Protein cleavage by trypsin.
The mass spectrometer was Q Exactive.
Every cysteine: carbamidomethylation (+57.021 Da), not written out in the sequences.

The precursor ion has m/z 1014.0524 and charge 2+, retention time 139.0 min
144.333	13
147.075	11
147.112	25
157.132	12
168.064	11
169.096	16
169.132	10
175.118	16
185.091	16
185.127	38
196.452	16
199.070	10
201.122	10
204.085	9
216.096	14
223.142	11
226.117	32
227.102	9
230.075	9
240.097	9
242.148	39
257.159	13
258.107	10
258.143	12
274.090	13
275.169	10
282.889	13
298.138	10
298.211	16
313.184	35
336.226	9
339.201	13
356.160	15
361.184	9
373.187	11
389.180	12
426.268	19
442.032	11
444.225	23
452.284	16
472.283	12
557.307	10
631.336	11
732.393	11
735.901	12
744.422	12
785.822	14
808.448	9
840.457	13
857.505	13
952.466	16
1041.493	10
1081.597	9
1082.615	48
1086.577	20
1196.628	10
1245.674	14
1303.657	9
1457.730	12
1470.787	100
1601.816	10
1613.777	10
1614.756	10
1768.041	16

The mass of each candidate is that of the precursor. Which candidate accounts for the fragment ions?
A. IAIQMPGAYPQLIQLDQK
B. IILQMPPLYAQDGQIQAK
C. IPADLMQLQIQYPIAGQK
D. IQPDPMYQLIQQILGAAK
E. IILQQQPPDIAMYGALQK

Answer: A (IAIQMPGAYPQLIQLDQK).

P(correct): 99%
Fragment annotation: 147.112 = y1; 157.132 = a2; 185.127 = b2; 226.117 = PGA internal; 257.159 = y2-18; 258.143 = y2-17; 275.169 = y2; 298.211 = b3; 313.184 = AIQ internal; 339.201 = PQL internal; 373.187 = IQM internal; 389.180 = YPQ internal; 426.268 = b4; 444.225 = AIQM internal; 452.284 = PQLI internal; 557.307 = b5; 631.336 = y5; 735.901 = y13^2+; 744.422 = y6; 857.505 = y7; 1082.615 = y9; 1245.674 = y10; 1470.787 = y13; 1601.816 = y14